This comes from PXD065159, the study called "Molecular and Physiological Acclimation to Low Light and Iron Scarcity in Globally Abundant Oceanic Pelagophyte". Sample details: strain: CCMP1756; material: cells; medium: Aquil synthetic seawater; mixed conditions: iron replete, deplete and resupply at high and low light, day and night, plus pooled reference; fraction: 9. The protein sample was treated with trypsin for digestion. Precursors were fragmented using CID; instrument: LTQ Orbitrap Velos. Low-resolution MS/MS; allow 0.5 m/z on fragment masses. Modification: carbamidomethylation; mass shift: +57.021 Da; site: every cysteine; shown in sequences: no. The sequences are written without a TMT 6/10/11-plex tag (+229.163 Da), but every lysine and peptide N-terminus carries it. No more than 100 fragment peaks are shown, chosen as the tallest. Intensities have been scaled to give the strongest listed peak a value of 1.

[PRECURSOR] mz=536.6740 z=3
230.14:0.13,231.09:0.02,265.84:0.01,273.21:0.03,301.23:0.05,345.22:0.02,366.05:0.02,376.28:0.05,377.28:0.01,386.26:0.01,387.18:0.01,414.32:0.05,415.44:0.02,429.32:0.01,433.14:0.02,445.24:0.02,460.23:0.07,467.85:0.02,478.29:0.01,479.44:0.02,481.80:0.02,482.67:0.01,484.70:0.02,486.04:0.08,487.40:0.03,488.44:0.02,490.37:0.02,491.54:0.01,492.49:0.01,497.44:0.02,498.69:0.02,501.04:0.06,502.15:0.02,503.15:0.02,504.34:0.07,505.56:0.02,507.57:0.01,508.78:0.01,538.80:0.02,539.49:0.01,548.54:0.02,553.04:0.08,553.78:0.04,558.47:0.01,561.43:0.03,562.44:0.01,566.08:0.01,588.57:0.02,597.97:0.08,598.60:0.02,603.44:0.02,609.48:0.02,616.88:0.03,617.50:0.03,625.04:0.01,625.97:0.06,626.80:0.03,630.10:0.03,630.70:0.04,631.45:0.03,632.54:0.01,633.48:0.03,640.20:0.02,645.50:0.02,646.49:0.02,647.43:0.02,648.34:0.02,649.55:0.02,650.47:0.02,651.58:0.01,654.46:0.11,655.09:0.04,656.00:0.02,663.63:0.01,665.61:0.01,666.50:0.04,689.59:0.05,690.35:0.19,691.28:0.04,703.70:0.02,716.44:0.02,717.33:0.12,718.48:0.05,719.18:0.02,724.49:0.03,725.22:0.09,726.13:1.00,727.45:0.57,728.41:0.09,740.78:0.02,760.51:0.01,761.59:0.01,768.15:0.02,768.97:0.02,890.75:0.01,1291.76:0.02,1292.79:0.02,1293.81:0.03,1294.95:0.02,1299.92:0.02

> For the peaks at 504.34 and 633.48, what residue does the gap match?
A residue mass of 129.04, that of glutamate (E), matches the observed gap of 129.14.

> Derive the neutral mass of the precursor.
The neutral mass is 1607.000 Da, from (m/z − 1.00728) × 3.

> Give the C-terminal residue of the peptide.
K, that is, lysine.

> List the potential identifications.
ALFKGEQK (very strong)

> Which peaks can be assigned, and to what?
* 376.28 = y1
* 504.34 = y2
* 633.48 = y3
* 690.35 = y4
* 597.97 = y6^2
* 654.46 = y7^2
* 301.23 = b1
* 414.32 = b2
* 561.43 = b3
* 553.04 = b6^2
* 616.88 = b7^2
* 487.40 = y2-NH3
* 273.21 = a1
* 377.28 = y1 iso1
* 415.44 = b2 iso1
* 562.44 = b3 iso1
* 691.28 = y4 iso1